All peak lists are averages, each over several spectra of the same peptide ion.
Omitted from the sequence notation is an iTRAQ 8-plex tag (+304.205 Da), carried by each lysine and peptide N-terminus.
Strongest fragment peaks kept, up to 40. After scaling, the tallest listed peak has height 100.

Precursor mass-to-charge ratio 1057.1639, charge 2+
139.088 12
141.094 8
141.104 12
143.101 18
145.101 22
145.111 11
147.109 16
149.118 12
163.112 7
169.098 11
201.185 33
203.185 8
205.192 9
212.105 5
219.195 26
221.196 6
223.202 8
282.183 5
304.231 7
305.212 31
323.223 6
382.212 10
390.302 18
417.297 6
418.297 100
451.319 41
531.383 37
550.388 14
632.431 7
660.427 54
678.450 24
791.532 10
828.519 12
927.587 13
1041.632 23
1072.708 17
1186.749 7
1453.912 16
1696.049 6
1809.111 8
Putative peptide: IIEPAVNPALIGAVK 0.99
Elemental formula: C84[13C]14H169N23[15N]2O25
Calculated monoisotopic mass: 2112.3132 Da
Backbone bonds with an ion: 10 of 14
Protein's organism: Escherichia coli
Residues whose order the peaks leave open: P4-A5, P8-L10, G12-A13
Assignments:
| m/z | ion |
|---|---|
| 141.10 | internal-PA-CO |
| 169.10 | internal-PA |
| 212.11 | internal-NP |
| 282.18 | internal-PAL |
| 305.21 | cleaved tag |
| 382.21 | internal-PAVN |
| 390.30 | a1 |
| 418.30 | b1 |
| 451.32 | y1 |
| 531.38 | b2 |
| 550.39 | y2 |
| 632.43 | a3 |
| 660.43 | b3 |
| 678.45 | y4 |
| 791.53 | y5 |
| 828.52 | b5 |
| 927.59 | b6 |
| 1041.63 | b7 |
| 1072.71 | y8 |
| 1186.75 | y9 |
| 1453.91 | y12 |
| 1696.05 | y14 |

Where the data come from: Sample: Escherichia coli. Fragmentation mode: HCD.